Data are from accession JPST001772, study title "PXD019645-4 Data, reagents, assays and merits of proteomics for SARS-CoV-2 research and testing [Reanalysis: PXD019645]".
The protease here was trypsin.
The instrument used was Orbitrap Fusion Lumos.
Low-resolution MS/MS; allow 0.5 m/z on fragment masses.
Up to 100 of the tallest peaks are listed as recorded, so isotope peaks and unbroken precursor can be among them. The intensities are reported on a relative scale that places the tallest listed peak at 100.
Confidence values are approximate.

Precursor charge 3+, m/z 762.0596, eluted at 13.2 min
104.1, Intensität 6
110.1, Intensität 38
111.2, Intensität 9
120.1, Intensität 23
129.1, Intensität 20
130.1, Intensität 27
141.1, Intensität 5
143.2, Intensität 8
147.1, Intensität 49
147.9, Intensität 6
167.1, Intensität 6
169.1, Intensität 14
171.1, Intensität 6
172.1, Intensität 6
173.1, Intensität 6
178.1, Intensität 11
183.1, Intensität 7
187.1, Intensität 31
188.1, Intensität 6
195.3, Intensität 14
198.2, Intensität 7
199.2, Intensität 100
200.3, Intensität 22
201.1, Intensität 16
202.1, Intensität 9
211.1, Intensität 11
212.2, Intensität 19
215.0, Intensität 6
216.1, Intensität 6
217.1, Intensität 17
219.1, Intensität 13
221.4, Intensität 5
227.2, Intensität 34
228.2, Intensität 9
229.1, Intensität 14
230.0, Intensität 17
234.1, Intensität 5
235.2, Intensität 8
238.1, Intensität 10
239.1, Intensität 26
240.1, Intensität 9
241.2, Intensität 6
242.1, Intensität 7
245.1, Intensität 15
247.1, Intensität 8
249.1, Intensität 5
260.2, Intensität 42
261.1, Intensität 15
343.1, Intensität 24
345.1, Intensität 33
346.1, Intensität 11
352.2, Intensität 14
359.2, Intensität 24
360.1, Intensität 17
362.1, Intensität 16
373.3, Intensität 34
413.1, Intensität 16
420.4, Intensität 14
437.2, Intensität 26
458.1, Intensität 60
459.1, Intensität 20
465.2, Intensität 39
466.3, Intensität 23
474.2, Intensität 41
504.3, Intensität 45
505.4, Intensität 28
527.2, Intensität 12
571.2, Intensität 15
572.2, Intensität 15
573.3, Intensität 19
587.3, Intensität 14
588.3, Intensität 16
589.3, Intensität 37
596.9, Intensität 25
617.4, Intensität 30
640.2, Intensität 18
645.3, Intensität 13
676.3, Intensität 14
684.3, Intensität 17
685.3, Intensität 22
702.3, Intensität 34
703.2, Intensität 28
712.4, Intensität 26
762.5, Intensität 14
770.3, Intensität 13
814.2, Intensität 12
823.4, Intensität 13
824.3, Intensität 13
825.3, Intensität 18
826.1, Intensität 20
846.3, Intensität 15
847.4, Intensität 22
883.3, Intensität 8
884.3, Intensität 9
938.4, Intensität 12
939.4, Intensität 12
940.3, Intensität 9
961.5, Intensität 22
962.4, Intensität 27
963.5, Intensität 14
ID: LM(ox)KEDGTTLHDGFHDLVVLK
Confidence in the match: 0.90
Competing matches: none close
Calculated monoisotopic mass: 2283.1569 Da | Precursor mass error: +0.0 ppm | Matched intensity: 19% | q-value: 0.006 | Residues whose order the peaks leave open: L1-K3, D5-T8, H10-F13, H14-L16
Peak assignments: imm. H (110.1) | imm. F (120.1) | y1 (147.1) | b3^2 (195.3) | y2-H2O (242.1) | y2 (260.2) | y3 (359.2) | y4 (458.1) | y4 M+1 (459.1) | y12^3 (465.2) | y11^2 (640.2) | y7 (823.4) | y16^2 (884.3)